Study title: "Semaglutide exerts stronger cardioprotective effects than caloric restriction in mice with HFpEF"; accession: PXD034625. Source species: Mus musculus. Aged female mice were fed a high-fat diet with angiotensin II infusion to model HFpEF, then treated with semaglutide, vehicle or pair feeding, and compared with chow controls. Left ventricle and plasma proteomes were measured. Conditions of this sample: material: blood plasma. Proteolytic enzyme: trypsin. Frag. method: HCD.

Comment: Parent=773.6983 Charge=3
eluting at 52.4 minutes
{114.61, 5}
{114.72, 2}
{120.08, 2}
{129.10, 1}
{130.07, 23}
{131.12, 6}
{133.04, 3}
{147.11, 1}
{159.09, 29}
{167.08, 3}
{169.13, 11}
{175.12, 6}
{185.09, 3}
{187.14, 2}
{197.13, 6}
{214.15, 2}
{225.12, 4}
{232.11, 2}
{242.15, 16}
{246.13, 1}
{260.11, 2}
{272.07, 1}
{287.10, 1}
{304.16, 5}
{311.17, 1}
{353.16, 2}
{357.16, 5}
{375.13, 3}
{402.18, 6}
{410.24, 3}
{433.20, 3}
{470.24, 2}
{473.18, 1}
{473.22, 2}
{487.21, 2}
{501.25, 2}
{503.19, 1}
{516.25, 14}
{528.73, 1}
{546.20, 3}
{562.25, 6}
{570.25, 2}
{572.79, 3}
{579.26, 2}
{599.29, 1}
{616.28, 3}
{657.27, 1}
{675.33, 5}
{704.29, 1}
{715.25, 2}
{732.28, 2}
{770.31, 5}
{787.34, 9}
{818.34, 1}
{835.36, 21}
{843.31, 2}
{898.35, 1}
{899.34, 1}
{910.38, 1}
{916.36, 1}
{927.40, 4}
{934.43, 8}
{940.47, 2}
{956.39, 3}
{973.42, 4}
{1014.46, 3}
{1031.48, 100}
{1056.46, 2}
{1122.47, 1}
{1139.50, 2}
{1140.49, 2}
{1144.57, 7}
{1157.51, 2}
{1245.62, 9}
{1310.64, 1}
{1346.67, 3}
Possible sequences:
  IQC[Carbamidomethyl]VDGNWTTLPVC[Carbamidomethyl]IEEER - 99%
Modifications: carbamidomethylation on C3 and carbamidomethylation on C14 | Mass error: +2.6 ppm | Bond coverage: 16 of 18 | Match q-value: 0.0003 | Observed mass: 2318.073 Da | Order not fixed by the main ion series: I1-Q2, G6-N7
Assignments:
1031.48,y8
159.09,imm. W
835.36,y6
242.15,b2
516.25,y8++
169.13,internal-PV-CO
1245.62,y10
787.34,b7
934.43,y7
1144.57,y9
175.12,y1
402.18,b3
197.13,internal-PV
562.25,y4
304.16,y2
357.16,internal-PVC[Carbamidomethyl]
675.33,y5
770.31,b7-NH3
225.12,b2-NH3
973.42,b8
433.20,y3
572.79,y9++
1346.67,y11
956.39,b8-NH3
375.13,internal-C[Carbamidomethyl]VD
1014.46,y8-NH3
616.28,b5
133.04,imm. C(cam)
501.25,b4
232.11,internal-C[Carbamidomethyl]V-CO
1157.51,b10-H2O
260.11,internal-C[Carbamidomethyl]V
214.15,a2
1056.46,b9-H2O
470.24,internal-LPVC[Carbamidomethyl]
818.34,y6-NH3
287.10,internal-DGN
473.18,internal-DGNW
599.29,internal-PVC[Carbamidomethyl]IE
503.19,internal-QC[Carbamidomethyl]VD